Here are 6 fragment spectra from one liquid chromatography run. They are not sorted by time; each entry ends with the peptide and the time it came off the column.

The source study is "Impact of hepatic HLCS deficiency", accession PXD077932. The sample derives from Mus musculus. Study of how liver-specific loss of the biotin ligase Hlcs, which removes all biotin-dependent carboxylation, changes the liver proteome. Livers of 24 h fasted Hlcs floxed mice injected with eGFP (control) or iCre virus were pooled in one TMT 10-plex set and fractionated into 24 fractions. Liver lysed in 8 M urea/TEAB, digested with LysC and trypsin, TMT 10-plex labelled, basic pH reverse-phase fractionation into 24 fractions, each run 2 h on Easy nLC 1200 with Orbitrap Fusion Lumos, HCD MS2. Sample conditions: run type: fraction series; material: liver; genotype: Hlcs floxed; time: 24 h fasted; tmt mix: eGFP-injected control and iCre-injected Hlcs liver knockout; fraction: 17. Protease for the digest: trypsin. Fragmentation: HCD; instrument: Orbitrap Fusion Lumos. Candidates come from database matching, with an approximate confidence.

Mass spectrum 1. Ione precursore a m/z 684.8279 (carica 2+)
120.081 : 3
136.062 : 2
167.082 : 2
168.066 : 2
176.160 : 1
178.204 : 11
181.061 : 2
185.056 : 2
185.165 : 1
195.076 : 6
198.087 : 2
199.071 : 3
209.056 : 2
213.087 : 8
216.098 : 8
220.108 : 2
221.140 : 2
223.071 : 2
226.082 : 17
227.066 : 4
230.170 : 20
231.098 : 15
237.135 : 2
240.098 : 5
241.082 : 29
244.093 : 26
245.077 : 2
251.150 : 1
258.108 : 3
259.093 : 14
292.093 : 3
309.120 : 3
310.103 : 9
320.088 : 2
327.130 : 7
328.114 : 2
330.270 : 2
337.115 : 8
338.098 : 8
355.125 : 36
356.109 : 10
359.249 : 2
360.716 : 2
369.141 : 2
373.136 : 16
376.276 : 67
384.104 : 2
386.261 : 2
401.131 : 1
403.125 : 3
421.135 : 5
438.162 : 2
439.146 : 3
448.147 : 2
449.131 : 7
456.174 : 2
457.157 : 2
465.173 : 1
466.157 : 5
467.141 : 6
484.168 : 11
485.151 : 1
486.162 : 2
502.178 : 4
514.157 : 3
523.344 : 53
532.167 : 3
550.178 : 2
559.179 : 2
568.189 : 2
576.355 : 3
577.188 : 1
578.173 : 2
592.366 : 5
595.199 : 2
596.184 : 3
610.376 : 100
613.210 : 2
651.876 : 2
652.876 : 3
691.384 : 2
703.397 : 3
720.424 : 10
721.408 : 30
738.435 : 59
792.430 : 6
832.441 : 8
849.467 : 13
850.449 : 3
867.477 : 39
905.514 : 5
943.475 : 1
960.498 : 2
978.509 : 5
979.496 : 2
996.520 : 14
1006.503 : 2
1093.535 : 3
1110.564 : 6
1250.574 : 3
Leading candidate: EENEEQSFK[TMT6plex]
Match confidence: firm
Explained peaks: y3 = 610.38, y1 = 376.28, y4 = 738.44, y2 = 523.34, y5 = 867.48, b3-H2O = 355.13, y4-NH3 = 721.41, b2-H2O = 241.08, int EN = 244.09, cleaved tag = 230.17, int EN-H2O = 226.08, b3 = 373.14, a2 = 231.10, y6 = 996.52, b2 = 259.09, y5-H2O = 849.47, b4-H2O = 484.17, y4-H2O = 720.42, b3-NH3 = 356.11, int QS = 216.10, y7 = 1110.56, y3-H2O = 592.37, int EQ-H2O = 240.10, y6-H2O = 978.51, b4 = 502.18, int EQ = 258.11, y5-NH3 = 850.45, y7-NH3 = 1093.54, immonium F = 120.08, int QS-H2O = 198.09, y4-H2O^2 = 360.72, y6-NH3 = 979.50, y1-NH3 = 359.25, b5-H2O = 613.21, b4-NH3 = 485.15
RT: 29.5 min

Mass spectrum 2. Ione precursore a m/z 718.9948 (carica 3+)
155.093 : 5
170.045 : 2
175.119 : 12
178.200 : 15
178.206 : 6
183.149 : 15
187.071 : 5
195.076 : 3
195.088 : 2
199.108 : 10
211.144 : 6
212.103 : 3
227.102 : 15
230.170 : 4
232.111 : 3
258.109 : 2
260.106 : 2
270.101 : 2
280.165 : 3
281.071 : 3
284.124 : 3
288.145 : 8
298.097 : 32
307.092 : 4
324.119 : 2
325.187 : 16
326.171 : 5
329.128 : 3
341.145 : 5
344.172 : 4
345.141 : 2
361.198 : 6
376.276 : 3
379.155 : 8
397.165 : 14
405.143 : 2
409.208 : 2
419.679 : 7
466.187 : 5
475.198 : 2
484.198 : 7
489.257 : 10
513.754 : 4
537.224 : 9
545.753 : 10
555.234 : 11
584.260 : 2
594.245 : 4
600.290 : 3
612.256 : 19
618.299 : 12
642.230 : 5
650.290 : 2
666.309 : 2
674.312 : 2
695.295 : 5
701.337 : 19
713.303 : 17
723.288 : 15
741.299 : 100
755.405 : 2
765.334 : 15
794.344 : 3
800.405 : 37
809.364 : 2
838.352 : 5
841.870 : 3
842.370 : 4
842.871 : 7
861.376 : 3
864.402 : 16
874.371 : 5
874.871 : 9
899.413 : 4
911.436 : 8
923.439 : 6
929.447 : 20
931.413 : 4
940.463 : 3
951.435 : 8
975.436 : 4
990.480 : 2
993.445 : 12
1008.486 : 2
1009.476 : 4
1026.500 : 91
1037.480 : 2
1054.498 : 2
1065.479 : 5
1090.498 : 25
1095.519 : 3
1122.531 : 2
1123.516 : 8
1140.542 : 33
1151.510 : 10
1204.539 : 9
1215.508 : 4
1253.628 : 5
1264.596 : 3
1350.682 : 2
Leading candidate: HC[Carbamidomethyl]VSAGEPINPEVM[Oxidation]EQWR
Match confidence: firm
Explained peaks: b7 = 741.30, y8-CH4SO = 1026.50, y6-CH4SO = 800.41, y9-CH4SO = 1140.54, b2 = 298.10, y8 = 1090.50, y16^2 = 929.45, b6 = 612.26, y5-CH4SO = 701.34, a7 = 713.30, y6 = 864.40, int PIN = 325.19, int EP = 227.10, int PI-CO = 183.15, b7-H2O = 723.29, y5 = 765.33, b3 = 397.17, y4 = 618.30, y7 = 993.45, y1 = 175.12, b5 = 555.23, y3 = 489.26, int EP-CO = 199.11, y8^2 = 545.75, b5-H2O = 537.22, y9 = 1204.54, b9 = 951.44, b3-H2O = 379.16, b4 = 484.20, b8^2 = 419.68, y2 = 361.20, a9 = 923.44, int PI = 211.14, b10 = 1065.48, int PEV = 326.17, int GE = 187.07, int NPE = 341.15, b4-H2O = 466.19, b8 = 838.35, y10-CH4SO = 1253.63, y8-CH4SO^2 = 513.75, y2-NH3 = 344.17, y7-H2O = 975.44, b6-H2O = 594.25, y4-H2O = 600.29, int NP = 212.10, int C[Carbamidomethyl]V-CO = 232.11, int GEP = 284.12, a6 = 584.26, a10 = 1037.48, int EQ = 258.11, int M[Oxidation]EQ = 405.14, y11-CH4SO = 1350.68, a2 = 270.10, int SAGE = 345.14, int C[Carbamidomethyl]V = 260.11
RT: 44.5 min

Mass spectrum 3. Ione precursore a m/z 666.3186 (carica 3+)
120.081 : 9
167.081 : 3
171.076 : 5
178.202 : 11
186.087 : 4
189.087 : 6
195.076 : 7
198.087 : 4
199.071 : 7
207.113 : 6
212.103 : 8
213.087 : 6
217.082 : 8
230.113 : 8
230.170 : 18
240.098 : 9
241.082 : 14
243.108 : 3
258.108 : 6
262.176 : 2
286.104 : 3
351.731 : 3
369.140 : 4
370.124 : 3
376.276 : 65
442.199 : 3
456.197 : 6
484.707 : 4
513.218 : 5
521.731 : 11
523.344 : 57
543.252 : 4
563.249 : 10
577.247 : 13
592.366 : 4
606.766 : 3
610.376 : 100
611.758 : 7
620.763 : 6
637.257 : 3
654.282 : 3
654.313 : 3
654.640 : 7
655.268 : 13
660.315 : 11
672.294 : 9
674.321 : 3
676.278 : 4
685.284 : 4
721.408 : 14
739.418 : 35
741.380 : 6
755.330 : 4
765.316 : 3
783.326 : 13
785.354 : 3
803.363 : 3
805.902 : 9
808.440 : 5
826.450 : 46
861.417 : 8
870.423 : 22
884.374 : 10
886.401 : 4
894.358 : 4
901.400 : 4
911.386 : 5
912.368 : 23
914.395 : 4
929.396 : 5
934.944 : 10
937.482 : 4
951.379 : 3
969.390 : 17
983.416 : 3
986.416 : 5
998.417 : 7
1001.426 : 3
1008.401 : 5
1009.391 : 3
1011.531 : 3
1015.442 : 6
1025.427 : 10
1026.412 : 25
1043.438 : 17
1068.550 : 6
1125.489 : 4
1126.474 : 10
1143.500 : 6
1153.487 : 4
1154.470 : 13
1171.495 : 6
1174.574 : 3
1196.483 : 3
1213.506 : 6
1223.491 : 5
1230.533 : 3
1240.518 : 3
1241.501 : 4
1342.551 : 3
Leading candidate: QEEERQEGGQSESFK[TMT6plex]
Match confidence: firm
Explained peaks: y3 = 610.38, y1 = 376.28, y2 = 523.34, y5 = 826.45, y4 = 739.42, b9-NH3 = 1026.41, b7-NH3 = 912.37, y13^2 = 870.42, cleaved tag = 230.17, b8-NH3 = 969.39, b9 = 1043.44, b2-NH3 = 241.08, y4-H2O = 721.41, b5-NH3 = 655.27, b6-NH3 = 783.33, b10-H2O^2 = 577.25, b10-NH3 = 1154.47, parent-H2O^3 = 660.32, y14^2 = 934.94, b9-H2O = 1025.43, b5 = 672.29, immonium F = 120.08, b2-H2O = 240.10, y12^2 = 805.90, a2 = 230.11, y13-H2O^2 = 861.42, int SE = 217.08, int SE-H2O = 199.07, b7-H2O^2 = 456.20, b11-H2O^2 = 620.76, b10 = 1171.50, y11^2 = 741.38, y8 = 1068.55, a9 = 1015.44, int SE-CO = 189.09, a10 = 1143.50, b2 = 258.11, y5-H2O = 808.44, b9-H2O^2 = 513.22, b7 = 929.40, b8 = 986.42, b7-H2O = 911.39, y6-NH3 = 937.48, a7 = 901.40, int GQ = 186.09, b12-H2O^2 = 685.28, int EERQ = 543.25, b8-H2O^2 = 484.71, b10-H2O = 1153.49, b3-H2O = 369.14, y3-H2O = 592.37, b11-NH3 = 1241.50, b3-NH3 = 370.12, b5-H2O = 654.28, y7 = 1011.53, int GGQ = 243.11, b11-H2O = 1240.52, y2^2 = 262.18
RT: 24.2 min

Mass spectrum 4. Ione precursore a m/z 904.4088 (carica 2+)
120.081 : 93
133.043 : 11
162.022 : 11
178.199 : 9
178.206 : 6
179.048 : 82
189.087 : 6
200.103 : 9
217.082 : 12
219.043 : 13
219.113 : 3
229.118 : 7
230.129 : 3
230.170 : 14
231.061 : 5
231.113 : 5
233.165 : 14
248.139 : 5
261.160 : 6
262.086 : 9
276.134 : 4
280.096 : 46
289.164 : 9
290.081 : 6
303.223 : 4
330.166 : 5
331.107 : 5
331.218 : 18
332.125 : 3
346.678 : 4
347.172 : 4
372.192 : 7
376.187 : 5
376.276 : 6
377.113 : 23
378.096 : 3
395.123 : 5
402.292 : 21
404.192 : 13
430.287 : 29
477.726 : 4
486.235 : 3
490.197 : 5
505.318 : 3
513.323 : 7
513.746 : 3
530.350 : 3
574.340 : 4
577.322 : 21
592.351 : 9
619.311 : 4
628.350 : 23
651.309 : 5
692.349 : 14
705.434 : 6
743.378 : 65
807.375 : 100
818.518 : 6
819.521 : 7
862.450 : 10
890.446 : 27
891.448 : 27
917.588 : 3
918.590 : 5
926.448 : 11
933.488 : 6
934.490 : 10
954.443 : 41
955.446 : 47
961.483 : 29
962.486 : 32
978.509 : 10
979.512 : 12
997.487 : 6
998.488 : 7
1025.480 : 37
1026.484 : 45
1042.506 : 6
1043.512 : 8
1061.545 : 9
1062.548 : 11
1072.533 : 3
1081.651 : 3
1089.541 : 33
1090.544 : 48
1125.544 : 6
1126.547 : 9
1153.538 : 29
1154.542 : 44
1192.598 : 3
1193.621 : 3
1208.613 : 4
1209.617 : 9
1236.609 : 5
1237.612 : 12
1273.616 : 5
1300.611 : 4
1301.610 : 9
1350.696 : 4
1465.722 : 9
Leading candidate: [TMT6plex]-TVM[Oxidation]DDFAQFLDTC[Carbamidomethyl]
Match confidence: firm
Explained peaks: b5 = 807.38, immonium F = 120.08, y1 = 179.05, b5-CH4SO = 743.38, b6+i = 955.45, y2 = 280.10, b7+i = 1026.48, b6 = 954.44, b7 = 1025.48, b8-CH4SO = 1089.54, b7-CH4SO+i = 962.49, b2 = 430.29, b8 = 1153.54, b7-CH4SO = 961.48, b6-CH4SO+i = 891.45, b6-CH4SO = 890.45, y3-H2O = 377.11, b4-CH4SO = 628.35, b3 = 577.32, a2 = 402.29, b1 = 331.22, b4 = 692.35, cleaved tag = 230.17, immonium C(cam) = 133.04, a6 = 926.45, y2-H2O = 262.09, a7+i = 998.49, b3-CH4SO = 513.32, a7 = 997.49, a8 = 1125.54, b9-CH4SO = 1236.61, int FLD = 376.19, y4-H2O = 490.20, y3 = 395.12, int LDT = 330.17, a1 = 303.22, b9 = 1300.61, int FAQ = 347.17, int M[Oxidation]DD = 378.10
RT: 73.1 min

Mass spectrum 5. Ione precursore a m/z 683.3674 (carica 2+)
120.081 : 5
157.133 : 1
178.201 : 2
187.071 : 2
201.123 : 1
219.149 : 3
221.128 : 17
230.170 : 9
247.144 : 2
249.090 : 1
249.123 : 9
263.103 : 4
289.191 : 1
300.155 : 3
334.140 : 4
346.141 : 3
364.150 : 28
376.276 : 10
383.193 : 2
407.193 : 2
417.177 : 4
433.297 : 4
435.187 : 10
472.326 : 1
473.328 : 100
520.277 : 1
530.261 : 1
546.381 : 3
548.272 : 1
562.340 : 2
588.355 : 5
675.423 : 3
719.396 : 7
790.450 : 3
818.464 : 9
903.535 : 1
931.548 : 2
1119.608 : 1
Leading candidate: TFDAIVMDPK[TMT6plex]
Match confidence: firm
Explained peaks: y2 = 473.33, b3 = 364.15, a2 = 221.13, y1 = 376.28, b4 = 435.19, cleaved tag = 230.17, b2 = 249.12, y5 = 818.46, y4 = 719.40, immonium F = 120.08, y3 = 588.36, int FD = 263.10, int FDA = 334.14, b4-H2O = 417.18, b3-H2O = 346.14, int DAI = 300.16, a4 = 407.19, y6 = 931.55, int DA = 187.07, b5-H2O = 530.26, a5 = 520.28, b5 = 548.27
RT: 57.9 min

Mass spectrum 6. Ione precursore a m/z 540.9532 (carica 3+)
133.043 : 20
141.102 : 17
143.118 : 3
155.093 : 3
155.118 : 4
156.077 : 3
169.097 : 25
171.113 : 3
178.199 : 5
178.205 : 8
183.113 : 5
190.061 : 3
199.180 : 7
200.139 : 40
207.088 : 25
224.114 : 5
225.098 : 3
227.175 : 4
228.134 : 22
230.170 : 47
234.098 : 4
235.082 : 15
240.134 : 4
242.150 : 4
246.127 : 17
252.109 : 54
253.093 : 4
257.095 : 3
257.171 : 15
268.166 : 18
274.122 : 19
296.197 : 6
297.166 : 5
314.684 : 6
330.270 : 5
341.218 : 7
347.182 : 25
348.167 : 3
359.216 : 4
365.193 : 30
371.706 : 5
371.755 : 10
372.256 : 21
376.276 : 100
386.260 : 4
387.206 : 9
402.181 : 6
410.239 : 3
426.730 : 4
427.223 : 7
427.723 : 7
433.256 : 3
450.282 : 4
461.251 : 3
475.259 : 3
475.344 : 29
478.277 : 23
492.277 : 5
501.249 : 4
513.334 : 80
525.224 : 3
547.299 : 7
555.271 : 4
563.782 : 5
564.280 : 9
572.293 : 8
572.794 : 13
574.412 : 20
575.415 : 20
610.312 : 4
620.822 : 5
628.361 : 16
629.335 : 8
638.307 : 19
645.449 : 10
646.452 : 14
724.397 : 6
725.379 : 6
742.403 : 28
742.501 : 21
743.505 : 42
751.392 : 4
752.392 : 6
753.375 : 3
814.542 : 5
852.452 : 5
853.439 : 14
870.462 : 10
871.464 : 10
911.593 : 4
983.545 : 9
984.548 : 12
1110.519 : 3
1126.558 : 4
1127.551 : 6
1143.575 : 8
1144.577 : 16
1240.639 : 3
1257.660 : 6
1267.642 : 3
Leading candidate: HNIIC[Carbamidomethyl]LQNDHK[TMT6plex]
Match confidence: firm
Explained peaks: y1 = 376.28, y2 = 513.33, b2 = 252.11, cleaved tag = 230.17, int NI-CO = 200.14, b3 = 365.19, y4 = 742.40, b3-H2O = 347.18, b4 = 478.28, int NI = 228.13, immonium C(cam) = 133.04, int IC[Carbamidomethyl] = 274.12, b5 = 638.31, int IC[Carbamidomethyl]-CO = 246.13, y3 = 628.36, b2-NH3 = 235.08, y2^2 = 257.17, y5-NH3 = 853.44, y5+i = 871.46, y5 = 870.46, int IIC[Carbamidomethyl] = 387.21, y6 = 983.55, y7 = 1143.58, y7^2 = 572.29, y5-NH3^2+i = 427.72, int NII = 341.22, int II-CO = 199.18, y5-NH3^2 = 427.22, y3^2 = 314.68, y4-NH3 = 725.38, y4-H2O = 724.40, int C[Carbamidomethyl]LQ = 402.18, y7-NH3^2 = 563.78, y5-H2O = 852.45, y4^2 = 371.71, y6^2 = 492.28, a2 = 224.11, y7-NH3 = 1126.56, int DH = 253.09, int NIIC[Carbamidomethyl] = 501.25, a4 = 450.28, int II = 227.18, b6 = 751.39, b2-H2O = 234.10, a5 = 610.31, y5-H2O^2 = 426.73, int LQ = 242.15, b3-NH3 = 348.17, int DH-CO = 225.10, b4-NH3 = 461.25
RT: 31.7 min